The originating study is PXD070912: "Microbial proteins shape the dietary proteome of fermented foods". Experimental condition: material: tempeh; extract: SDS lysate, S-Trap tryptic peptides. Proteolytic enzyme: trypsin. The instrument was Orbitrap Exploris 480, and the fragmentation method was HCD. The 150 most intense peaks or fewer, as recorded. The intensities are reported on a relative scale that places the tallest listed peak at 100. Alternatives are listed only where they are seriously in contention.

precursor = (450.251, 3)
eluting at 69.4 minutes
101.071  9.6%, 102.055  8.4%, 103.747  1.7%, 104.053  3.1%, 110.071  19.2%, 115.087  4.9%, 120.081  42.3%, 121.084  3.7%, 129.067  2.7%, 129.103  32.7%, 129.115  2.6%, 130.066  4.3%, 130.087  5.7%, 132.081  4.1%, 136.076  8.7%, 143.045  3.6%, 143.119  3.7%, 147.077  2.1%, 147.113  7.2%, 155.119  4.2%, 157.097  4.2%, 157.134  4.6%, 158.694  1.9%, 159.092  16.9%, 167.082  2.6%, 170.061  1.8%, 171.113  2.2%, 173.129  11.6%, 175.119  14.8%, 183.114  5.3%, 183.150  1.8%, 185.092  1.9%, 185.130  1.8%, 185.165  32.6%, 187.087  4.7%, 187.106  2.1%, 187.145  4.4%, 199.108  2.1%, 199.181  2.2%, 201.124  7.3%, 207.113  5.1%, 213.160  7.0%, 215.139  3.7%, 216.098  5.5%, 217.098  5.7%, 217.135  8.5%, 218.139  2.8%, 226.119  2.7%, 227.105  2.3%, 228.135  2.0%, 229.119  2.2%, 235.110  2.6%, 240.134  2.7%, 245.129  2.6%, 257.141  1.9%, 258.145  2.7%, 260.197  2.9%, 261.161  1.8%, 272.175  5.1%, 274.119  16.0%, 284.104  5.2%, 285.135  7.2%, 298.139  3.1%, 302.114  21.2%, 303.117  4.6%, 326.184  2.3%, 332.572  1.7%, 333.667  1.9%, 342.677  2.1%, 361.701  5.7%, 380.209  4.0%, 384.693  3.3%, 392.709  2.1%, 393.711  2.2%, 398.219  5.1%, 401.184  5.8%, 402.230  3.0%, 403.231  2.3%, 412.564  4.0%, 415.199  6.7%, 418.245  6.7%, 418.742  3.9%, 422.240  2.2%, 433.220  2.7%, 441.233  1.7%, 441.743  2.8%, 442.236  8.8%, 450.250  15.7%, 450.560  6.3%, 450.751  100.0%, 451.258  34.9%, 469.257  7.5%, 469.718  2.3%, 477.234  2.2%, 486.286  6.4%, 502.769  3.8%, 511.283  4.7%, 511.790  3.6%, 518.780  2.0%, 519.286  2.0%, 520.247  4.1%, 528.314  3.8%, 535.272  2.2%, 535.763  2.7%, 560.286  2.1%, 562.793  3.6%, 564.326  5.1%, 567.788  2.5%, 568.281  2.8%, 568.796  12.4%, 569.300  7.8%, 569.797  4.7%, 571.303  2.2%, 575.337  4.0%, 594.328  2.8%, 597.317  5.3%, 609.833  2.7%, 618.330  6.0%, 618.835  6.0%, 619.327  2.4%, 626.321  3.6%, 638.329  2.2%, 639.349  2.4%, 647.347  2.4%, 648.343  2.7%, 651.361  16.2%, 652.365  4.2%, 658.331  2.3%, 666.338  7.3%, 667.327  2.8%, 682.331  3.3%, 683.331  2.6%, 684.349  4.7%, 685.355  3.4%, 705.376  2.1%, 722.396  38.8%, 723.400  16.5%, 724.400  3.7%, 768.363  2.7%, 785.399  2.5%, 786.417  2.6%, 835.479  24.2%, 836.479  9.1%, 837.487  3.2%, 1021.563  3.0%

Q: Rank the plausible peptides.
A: IVDWLASNFKR (0.99)

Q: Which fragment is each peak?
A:
- 120.081: immonium F
- 121.084: immonium F 13C
- 129.115: immonium R
- 159.092: immonium W
- 175.119: y1
- 185.165: a2
- 213.160: b2
- 217.135: y3-NH3(2+)
- 326.184: y5(2+)
- 361.701: y6(2+)
- 401.184: int(VDW)
- 415.199: int(DWL)
- 418.245: y7(2+)
- 450.250: precursor(3+)
- 502.769: y8-NH3(2+)
- 511.283: y8(2+)
- 560.286: y9-NH3(2+)
- 564.326: y4
- 568.796: y9(2+)
- 569.300: y9(2+) 13C
- 569.797: y9(2+) 13C2
- 618.330: y10(2+)
- 618.835: y10(2+) 13C
- 651.361: y5
- 652.365: y5 13C
- 722.396: y6
- 723.400: y6 13C
- 724.400: y6 13C2
- 835.479: y7
- 836.479: y7 13C
- 837.487: y7 13C2
- 1021.563: y8